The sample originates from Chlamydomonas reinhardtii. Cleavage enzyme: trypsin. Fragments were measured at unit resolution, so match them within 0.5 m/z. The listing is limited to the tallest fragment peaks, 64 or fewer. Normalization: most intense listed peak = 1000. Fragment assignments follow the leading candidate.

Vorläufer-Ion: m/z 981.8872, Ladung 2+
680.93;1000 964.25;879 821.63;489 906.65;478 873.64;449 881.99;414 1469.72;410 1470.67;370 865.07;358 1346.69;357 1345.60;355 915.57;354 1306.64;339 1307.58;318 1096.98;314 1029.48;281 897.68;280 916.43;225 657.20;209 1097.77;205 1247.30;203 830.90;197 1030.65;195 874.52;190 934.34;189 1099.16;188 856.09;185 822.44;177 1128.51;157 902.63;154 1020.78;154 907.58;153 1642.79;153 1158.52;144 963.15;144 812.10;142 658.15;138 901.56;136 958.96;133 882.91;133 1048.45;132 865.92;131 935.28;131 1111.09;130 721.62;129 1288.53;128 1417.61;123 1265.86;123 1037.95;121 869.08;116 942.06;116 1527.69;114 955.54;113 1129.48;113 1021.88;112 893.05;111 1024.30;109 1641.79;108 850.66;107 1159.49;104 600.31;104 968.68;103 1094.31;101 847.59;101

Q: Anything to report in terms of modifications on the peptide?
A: Yes, specifically carbamidomethylation on C3 and carbamidomethylation on C8.

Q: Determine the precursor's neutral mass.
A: Taking the proton mass 1.00728 off the m/z and then multiplying by 2 gives 1961.760 Da.

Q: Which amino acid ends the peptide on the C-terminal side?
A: That is aspartate (D).

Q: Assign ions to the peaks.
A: 1029.48 [y9+], 1128.51 [y10+ +V], 1288.53 [y11+ +C(+57.02)], 1345.60 [y12+ +G], 881.99 [y16++], 934.34 [b9+], 1306.64 [b12+ +KDE], 1469.72 [b13+ +Y], 1641.79 [b15+ +GD], 821.63 [b15++], 865.07 [b16++ +S], 915.57 [b17++ +T], 600.31 [b6-H2O+], 657.20 [y6+ or b7-H2O+], 935.28 [b9+ isotope], 1030.65 [y9+ isotope], 1129.48 [y10+ isotope], 1307.58 [b12+ isotope], 1346.69 [y12+ isotope], 1470.67 [b13+ isotope]

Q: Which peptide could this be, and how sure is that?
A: TVC(+57.02)DAAGC(+57.02)VKDEYGDSTD [very high]

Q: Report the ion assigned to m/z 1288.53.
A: m/z 1288.53 is labelled y11+, which refers to the last 11 residues (CVKDEYGDSTD), charge 1+.

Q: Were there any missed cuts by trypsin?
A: Yes, 1; the enzyme did not cut after K10.

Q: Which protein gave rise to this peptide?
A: Peptidase M11 gametolysin domain-containing protein (CHLRE_03g144564v5, A8J363), residues 445 to 462.